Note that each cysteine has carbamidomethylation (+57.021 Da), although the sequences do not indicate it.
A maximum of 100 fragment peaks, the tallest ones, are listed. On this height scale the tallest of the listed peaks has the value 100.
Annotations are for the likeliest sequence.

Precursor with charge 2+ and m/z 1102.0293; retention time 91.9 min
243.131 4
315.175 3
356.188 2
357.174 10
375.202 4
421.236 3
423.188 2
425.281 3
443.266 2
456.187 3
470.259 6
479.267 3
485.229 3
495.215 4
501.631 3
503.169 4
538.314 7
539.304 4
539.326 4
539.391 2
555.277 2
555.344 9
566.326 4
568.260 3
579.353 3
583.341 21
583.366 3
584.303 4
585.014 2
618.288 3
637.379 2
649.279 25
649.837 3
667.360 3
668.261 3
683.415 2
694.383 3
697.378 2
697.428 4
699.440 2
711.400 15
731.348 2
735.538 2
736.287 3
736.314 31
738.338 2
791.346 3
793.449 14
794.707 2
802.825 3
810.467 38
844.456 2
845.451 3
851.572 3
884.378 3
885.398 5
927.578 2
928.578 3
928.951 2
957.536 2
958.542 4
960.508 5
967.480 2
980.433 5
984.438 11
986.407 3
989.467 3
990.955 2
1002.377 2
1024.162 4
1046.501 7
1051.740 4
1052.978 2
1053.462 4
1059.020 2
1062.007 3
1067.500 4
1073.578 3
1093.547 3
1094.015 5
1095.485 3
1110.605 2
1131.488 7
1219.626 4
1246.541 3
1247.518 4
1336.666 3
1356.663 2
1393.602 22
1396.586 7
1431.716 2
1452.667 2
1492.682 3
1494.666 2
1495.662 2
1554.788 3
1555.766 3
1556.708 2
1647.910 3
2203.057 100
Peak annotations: internal LEN = 357.174, internal QVF = 375.202, y3 = 423.188, b4 = 470.259, internal ENIQ = 485.229, a5 = 555.344, b5 = 583.341, y5 = 649.279, b6-NH3 = 694.383, b6 = 711.400, y6 = 736.314, b7-NH3 = 793.449, b7 = 810.467, b8 = 957.536, y16-NH3++ = 980.433, y8 = 984.438, y9-CH4SO = 1067.500, y9 = 1131.488, b10 = 1219.626, y10 = 1246.541, y11 = 1393.602, b13 = 1554.788, y13-CH4SO = 1556.708, p = 2203.057
Candidates, best first:
1) ILENIQVFDFTFSPEEM(+15.99)K	0.99
Mods: oxidation on M17; Chemical formula: C101H151N21O32S; Monoisotopic mass: 2202.0555 Da; Intensity explained: 59%; Bonds covered: 10 of 17; From protein: Aldo-keto reductase family 1 member A1 (AKR1A1, Q3ZCJ2)

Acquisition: Biological source: Bos taurus. The study compares the proteome of bovine embryos developed in vivo (recovered from superovulated, inseminated donors) with embryos produced in vitro, to assess the maternal contribution to early development. Pools of 4 grade-1 embryos at five stages (4-6 cell, 8-12 cell, morula, compact morula, blastocyst) were analysed by label-free quantitative nanoLC-MS/MS, with 3-4 pools per origin and stage. Peptides were produced with trypsin as the protease. Recorded on timsTOF.